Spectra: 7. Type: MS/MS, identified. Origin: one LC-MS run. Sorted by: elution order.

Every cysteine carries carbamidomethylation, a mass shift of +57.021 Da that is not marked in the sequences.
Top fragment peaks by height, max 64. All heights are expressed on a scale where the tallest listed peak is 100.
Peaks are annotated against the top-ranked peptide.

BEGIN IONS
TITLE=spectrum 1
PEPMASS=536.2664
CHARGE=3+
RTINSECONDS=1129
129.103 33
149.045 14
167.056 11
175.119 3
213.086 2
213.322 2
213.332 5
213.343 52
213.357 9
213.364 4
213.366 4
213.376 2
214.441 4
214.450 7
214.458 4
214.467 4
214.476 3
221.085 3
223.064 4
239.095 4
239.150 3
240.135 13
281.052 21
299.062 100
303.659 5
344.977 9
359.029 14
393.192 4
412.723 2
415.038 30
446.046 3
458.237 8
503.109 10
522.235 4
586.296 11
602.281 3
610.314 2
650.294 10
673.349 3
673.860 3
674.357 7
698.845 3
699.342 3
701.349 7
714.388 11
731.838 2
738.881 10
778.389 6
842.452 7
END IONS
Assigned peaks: 175.12 y1+ | 393.19 y3+ | 522.24 y4+ | 650.29 y5+ | 778.39 y6+ | 602.28 b5+ | 701.35 b6+ | 458.24 y4-CH4SO+ | 586.30 y5-CH4SO+ | 714.39 y6-CH4SO+ | 842.45 y7-CH4SO+ | 239.15 b2-H2O+ | 240.14 b2-NH3+ | 673.35 a6+
Shortlist:
1. KQEESVQKQEAM[+15.9949]R, probability 0.90

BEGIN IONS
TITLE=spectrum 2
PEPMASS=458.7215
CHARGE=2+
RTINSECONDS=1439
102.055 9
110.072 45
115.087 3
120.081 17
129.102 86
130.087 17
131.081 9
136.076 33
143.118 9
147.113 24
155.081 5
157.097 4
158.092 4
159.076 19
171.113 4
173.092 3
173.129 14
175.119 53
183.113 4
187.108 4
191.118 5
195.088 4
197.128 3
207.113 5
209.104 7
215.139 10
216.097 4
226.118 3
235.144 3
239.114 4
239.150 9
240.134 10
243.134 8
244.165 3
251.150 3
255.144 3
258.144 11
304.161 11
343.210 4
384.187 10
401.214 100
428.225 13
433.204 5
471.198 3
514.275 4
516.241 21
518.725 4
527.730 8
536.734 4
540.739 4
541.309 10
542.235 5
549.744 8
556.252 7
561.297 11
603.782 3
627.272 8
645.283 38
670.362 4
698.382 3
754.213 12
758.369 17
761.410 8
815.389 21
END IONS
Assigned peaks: 175.12 y1+ | 304.16 y2+ | 401.21 y3+ | 516.24 y4+ | 645.28 y5+ | 758.37 y6+ | 815.39 y7+ | 159.08 b2+ | 158.09 y1-NH3+ | 384.19 y3-NH3+ | 627.27 y5-H2O+ | 131.08 a2+ | 244.17 a3+ | 102.06 immonium E
Shortlist:
1. TGLEDPER, probability 0.99

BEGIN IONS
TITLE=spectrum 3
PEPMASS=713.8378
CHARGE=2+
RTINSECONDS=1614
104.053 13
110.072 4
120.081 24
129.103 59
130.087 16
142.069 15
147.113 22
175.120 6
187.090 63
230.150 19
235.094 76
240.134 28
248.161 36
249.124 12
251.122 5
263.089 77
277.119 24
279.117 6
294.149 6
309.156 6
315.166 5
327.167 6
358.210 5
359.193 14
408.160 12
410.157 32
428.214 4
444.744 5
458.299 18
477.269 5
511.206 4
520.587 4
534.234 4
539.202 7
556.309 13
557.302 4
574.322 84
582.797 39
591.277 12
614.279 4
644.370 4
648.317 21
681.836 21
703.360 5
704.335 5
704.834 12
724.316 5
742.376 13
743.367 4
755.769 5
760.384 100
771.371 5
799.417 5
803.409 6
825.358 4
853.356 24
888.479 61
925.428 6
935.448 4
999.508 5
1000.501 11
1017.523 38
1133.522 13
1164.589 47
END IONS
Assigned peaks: 147.11 y1+ | 248.16 y2+ | 477.27 y4+ | 574.32 y5+ | 703.36 y6+ | 760.38 y7+ | 888.48 y8+ | 444.74 y8++ | 1017.52 y9+ | 1164.59 y10+ | 582.80 y10++ | 648.32 y11++ | 263.09 b2+ | 410.16 b3+ | 539.20 b4+ | 724.32 b6+ | 853.36 b7+ | 129.10 y1-H2O+ | 130.09 y1-NH3+ | 230.15 y2-H2O+ | 358.21 y3-H2O+ | 359.19 y3-NH3+ | 556.31 y5-H2O+ | 742.38 y7-H2O+ | 999.51 y9-H2O+ | 1000.50 y9-NH3+ | 235.09 a2+ | 511.21 a4+ | 704.83 p-H2O++ | 249.12 internal FE-CO | 251.12 internal MF-CO | 277.12 internal FE | 279.12 internal MF | 309.16 internal PTQ-H2O | 315.17 internal EKG | 327.17 internal PTQ | 408.16 internal MFE | 428.21 internal PTQT | 104.05 immonium M | 120.08 immonium F
Shortlist:
1. MMFEKGEPTQTK, probability 0.99

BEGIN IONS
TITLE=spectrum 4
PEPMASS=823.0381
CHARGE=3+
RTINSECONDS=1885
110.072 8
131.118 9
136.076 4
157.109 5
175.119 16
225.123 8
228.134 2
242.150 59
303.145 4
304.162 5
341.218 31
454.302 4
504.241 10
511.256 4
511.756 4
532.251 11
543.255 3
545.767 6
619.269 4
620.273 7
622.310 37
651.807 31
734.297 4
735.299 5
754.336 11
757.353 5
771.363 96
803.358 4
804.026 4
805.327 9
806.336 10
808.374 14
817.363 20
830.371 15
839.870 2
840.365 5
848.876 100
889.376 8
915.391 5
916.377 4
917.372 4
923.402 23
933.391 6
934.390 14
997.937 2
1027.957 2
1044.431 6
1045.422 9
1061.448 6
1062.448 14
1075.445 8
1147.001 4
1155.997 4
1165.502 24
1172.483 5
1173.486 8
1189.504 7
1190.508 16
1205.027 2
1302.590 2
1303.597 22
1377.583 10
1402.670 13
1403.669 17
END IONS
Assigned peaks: 175.12 y1+ | 622.31 y4+ | 808.37 y6+ | 923.40 y7+ | 1165.50 y11+ | 1377.58 y13+ | 848.88 y15++ | 1156.00 y20++ | 543.26 b4+ | 771.36 b6+ | 545.77 b8++ | 651.81 b10++ | 830.37 b15++ | 1147.00 b20++ | 157.11 y1-H2O+ | 303.15 y4-NH3++ | 839.87 y15-H2O++ | 840.37 y15-NH3++ | 754.34 b6-NH3+ | 817.36 p-NH3+++ | 532.25 internal DYRP | 110.07 immonium H | 136.08 immonium Y
Shortlist:
1. RQEEIDYRPDGGAGDADFHYR, probability 0.90

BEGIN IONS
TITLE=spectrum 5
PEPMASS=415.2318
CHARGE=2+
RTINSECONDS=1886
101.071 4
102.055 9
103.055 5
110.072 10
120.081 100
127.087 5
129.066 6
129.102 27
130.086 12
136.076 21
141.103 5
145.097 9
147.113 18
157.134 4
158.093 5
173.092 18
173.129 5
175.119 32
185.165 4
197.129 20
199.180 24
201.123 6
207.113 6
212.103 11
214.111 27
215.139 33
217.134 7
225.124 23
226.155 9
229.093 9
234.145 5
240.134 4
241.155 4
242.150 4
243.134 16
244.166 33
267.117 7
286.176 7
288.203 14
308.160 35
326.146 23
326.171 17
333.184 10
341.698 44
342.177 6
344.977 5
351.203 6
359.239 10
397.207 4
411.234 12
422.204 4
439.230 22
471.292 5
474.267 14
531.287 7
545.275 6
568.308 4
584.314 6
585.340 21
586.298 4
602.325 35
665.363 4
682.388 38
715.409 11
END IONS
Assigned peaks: 147.11 y1+ | 244.17 y2+ | 471.29 y4+ | 585.34 y5+ | 682.39 y6+ | 341.70 y6++ | 586.30 b5+ | 129.10 y1-H2O+ | 130.09 y1-NH3+ | 226.16 y2-H2O+ | 568.31 y5-NH3+ | 665.36 y6-NH3+ | 333.18 y6-NH3++ | 217.13 a2+ | 326.15 internal PNN | 342.18 internal NNL | 439.23 internal PNNL | 120.08 immonium F
Shortlist:
1. FPNNLPK, probability 0.99

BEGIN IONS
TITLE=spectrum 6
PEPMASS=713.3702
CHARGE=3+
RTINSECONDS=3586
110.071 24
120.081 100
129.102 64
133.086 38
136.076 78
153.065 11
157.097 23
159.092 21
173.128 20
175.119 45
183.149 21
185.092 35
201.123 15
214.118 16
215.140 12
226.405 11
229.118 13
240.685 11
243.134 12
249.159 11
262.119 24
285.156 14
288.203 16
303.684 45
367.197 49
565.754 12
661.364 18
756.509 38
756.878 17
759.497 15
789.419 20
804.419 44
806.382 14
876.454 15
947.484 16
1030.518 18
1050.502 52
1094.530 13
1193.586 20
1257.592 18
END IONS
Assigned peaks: 175.12 y1+ | 661.36 y6+ | 789.42 y7+ | 876.45 y8+ | 947.48 y9+ | 1094.53 y10+ | 1257.59 y11+ | 756.88 y14++ | 185.09 b2+ | 1193.59 y11-CH4SO+ | 367.20 b4-H2O+ | 157.10 a2+ | 214.12 internal AAA | 285.16 internal AAAA | 136.08 immonium Y
Shortlist:
1. SPISVAAAAIYM[+15.9949]ASQASAEKR, probability 0.90

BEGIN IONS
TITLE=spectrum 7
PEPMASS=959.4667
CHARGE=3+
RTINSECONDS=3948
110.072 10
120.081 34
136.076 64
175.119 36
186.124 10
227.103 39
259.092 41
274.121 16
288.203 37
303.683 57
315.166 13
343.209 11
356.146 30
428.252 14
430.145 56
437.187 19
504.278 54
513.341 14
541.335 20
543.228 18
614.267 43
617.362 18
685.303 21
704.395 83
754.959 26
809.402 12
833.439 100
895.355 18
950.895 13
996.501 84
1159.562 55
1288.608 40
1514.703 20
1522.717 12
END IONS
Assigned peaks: 175.12 y1+ | 288.20 y2+ | 504.28 y4+ | 617.36 y5+ | 704.40 y6+ | 833.44 y7+ | 996.50 y8+ | 1159.56 y9+ | 1288.61 y10+ | 1514.70 y12+ | 541.34 b5+ | 513.34 a5+ | 227.10 internal PE | 259.09 internal EE | 315.17 internal SQV | 356.15 internal PEE | 428.25 internal LSQV | 120.08 immonium F | 136.08 immonium Y
Shortlist:
1. ILSQVLFTETDDPEEYYESLSELR, probability 0.90

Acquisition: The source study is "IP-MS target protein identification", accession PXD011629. Conditions of this sample: material: SDS-PAGE gel band of immunoprecipitate; treatment: immunoprecipitation with monoclonal antibody; extract: antibody pull-down, in-gel digest. The peptides come from proteins digested with trypsin. Fragment ions were generated by HCD.